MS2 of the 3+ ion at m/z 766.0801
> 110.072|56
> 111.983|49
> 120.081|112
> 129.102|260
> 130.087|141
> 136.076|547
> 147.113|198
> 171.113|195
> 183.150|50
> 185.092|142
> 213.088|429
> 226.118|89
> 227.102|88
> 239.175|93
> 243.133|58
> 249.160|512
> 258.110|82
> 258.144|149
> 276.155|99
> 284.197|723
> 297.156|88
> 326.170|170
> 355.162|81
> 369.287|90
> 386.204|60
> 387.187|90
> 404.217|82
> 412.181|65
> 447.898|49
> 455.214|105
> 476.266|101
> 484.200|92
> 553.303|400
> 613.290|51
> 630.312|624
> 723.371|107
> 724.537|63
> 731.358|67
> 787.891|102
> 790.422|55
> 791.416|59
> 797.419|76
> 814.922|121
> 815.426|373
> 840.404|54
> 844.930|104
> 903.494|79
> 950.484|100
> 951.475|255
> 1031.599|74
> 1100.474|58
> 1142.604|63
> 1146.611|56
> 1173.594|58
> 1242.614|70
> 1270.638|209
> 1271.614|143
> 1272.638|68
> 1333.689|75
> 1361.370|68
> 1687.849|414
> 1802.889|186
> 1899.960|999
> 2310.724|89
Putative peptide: LGILPDLEVSRPQFTPEQEK
Confidence: 0.99
Explained intensity: 59% | Source protein: Carboxyl-terminal protease (TPE_1680, S5ZNK7) | Position in protein: 367-386 | Measured neutral mass: 2295.218 Da | Order not shown by the fragments: L1-G2, V9-F14, P16-E17
What each peak is: immonium F 120.081 | y1-H2O 129.102 | y1-NH3 130.087 | y1 147.113 | b2 171.113 | internal-PD-CO 185.092 | internal-PD 213.088 | internal-PQ 226.118 | internal-PE 227.102 | internal-LE 243.133 | internal-EQ 258.110 | y2-H2O 258.144 | y2 276.155 | b3 284.197 | internal-LPD 326.170 | internal-PEQ 355.162 | y3-H2O 386.204 | y3-NH3 387.187 | y3 404.217 | internal-PDLE 455.214 | internal-PEQE 484.200 | y5-NH3 613.290 | y5 630.312 | y12++ 723.371 | y6 731.358 | y13++ 787.891 | y16++ 950.484 | y10-NH3 1242.614 | y14 1687.849 | y15 1802.889 | y16 1899.960

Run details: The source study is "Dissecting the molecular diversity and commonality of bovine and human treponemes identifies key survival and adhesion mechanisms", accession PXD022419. The sample: organism: Treponema pedis; material: cell pellet. Enzyme: trypsin. Run on Q Exactive.